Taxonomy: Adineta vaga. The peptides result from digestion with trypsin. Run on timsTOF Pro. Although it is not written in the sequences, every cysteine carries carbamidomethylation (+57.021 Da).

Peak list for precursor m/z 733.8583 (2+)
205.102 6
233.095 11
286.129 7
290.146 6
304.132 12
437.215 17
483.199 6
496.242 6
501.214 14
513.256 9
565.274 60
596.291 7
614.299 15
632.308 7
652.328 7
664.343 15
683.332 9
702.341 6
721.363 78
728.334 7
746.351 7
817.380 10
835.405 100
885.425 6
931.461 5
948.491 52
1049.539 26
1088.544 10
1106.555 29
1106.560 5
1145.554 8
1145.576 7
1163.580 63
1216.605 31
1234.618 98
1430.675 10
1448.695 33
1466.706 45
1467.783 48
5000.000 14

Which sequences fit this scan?
#1 TMAGGTLNGVQFDR (prob. 0.99)

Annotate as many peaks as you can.
y2 (290.146) | y3 (437.215) | y4 (565.274) | y5 (664.343) | y6 (721.363) | y7 (835.405) | y8 (948.491) | y9 (1049.539) | y10 (1106.560) | y11 (1163.580) | y12 (1234.618) | y13^2+ (683.332) | b2 (233.095) | b3 (304.132) | b7 (632.308) | b8 (746.351) | y8-NH3 (931.461) | y10-H2O (1088.544) | y11-H2O (1145.576) | y12-H2O (1216.605) | b6-H2O (501.214) | b7-H2O (614.299) | b8-H2O (728.334) | a2 (205.102) | prec (1466.706)

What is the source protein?
UBC core domain-containing protein (OKA104_LOCUS1430, A0A813W5M8, Adineta steineri), residues 165 to 178 (not unique: other genes encoding it, 6).

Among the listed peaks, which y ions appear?
y2, y3, y4, y5, y6, y7, y8, y9, y10, y11, y12 and y13.

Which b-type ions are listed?
b2, b3, b7 and b8.